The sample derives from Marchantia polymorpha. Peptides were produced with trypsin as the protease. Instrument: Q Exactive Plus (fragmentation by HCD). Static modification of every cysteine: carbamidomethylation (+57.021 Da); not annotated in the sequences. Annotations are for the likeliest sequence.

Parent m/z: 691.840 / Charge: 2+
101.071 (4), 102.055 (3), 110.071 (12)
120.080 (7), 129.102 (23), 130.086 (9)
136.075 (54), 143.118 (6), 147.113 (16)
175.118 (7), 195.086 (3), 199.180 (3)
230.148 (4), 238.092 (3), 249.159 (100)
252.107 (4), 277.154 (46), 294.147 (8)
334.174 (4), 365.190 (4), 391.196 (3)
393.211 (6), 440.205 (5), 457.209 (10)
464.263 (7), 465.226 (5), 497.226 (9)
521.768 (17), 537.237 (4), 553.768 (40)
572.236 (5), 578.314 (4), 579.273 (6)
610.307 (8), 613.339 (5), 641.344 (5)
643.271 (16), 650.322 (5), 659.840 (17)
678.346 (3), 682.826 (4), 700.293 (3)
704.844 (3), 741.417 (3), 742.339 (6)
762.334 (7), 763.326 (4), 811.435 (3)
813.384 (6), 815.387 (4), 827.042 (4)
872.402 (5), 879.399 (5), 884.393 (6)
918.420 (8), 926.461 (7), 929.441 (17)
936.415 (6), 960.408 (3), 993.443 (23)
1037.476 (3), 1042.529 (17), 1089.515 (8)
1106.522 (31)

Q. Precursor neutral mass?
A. Neutral mass = 2 × (m/z − 1.00728) = 1381.665 Da.

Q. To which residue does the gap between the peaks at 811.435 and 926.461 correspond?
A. The gap amounts to 115.026; the matching residue is aspartate (D) at residue mass 115.027.

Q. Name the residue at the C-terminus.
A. K = lysine.

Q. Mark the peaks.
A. 110.071 is Imm-H | 129.102 is y1-18 | 130.086 is y1-17 | 136.075 is Imm-Y | 147.113 is y1 | 195.086 is internal-GH | 230.148 is y2-64 | 249.159 is a2 | 252.107 is internal-GGH | 277.154 is b2 | 294.147 is y2 | 365.190 is internal-LGGH | 393.211 is y3-64 | 440.205 is y7^2 | 457.209 is y3 | 465.226 is y9-64^2 | 497.226 is y9^2 | 521.768 is y10-64^2 | 553.768 is y10^2 | 572.236 is y4 | 579.273 is y5-64 | 610.307 is y11^2 | 613.339 is a6 | 641.344 is b6 | 643.271 is y5 | 659.840 is p-64^2 | 678.346 is y6-64 | 682.826 is p-18^2 | 742.339 is y6 | 811.435 is b8 | 879.399 is y7 | 918.420 is y8-18 | 926.461 is b9 | 929.441 is y9-64 | 936.415 is y8 | 993.443 is y9 | 1042.529 is y10-64 | 1089.515 is b10 | 1106.522 is y10

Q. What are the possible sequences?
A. YILGGHVADYM(ox)K (prob. 0.99)

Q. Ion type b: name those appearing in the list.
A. b2, b6, b8, b9 and b10.

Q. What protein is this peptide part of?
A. Large ribosomal subunit protein uL18 C-terminal eukaryotes domain-containing protein (AXG93_406s1560, A0A176VBC0), residues 221 to 232 (shared; other genes: 1).

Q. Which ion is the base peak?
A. The signal at m/z 249.159 is annotated a2: the first 2 residues (YI), charge 1+, minus CO.